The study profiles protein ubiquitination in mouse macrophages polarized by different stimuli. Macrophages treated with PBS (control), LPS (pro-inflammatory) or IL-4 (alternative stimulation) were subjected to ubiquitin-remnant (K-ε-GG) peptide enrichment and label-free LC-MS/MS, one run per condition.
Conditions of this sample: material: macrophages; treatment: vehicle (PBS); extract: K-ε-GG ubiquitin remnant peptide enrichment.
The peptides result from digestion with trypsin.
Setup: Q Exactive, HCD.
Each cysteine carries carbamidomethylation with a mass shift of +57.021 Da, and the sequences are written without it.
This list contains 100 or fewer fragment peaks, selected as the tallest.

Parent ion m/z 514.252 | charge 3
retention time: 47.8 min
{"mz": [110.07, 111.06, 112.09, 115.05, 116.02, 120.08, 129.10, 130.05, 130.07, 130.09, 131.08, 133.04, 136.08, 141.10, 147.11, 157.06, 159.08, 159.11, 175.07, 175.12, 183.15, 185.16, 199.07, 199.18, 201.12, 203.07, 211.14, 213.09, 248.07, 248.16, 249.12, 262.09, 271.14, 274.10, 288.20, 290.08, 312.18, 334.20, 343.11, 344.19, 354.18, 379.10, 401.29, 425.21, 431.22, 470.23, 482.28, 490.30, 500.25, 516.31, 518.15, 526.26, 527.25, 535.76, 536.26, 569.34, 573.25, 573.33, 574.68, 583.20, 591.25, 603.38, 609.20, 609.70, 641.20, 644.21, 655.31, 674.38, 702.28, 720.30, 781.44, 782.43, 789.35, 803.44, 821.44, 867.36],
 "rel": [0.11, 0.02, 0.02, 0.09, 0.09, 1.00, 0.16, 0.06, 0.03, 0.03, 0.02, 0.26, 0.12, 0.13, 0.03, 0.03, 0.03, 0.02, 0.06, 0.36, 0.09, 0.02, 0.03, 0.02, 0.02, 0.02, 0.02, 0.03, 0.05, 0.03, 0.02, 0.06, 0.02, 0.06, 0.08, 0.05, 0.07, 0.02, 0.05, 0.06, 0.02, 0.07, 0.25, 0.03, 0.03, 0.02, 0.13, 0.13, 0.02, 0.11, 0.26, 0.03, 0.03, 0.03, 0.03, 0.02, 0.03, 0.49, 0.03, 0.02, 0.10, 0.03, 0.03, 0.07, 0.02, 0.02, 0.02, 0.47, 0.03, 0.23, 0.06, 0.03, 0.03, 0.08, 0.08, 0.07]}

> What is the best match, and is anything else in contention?
K[+114.0429]TSCEFTGDILR (99%)

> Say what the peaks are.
[(175.12, "y1"), (288.20, "y2"), (401.29, "y3"), (516.31, "y4"), (573.33, "y5"), (674.38, "y6"), (344.19, "b2"), (431.22, "b3"), (591.25, "b4"), (720.30, "b5"), (867.36, "b6"), (803.44, "y7-H2O"), (573.25, "b4-H2O"), (702.28, "b5-H2O"), (131.08, "int. TG-CO"), (159.08, "int. TG"), (248.07, "int. SC"), (249.12, "int. FT"), (262.09, "int. CE-CO"), (274.10, "int. TGD"), (290.08, "int. CE"), (112.09, "imm R-NH3"), (120.08, "imm F"), (133.04, "imm C(cam)")]

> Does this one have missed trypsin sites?
None.

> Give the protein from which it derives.
V-type proton ATPase subunit B, brain isoform (Atp6v1b2, P62814), residues 109 to 120.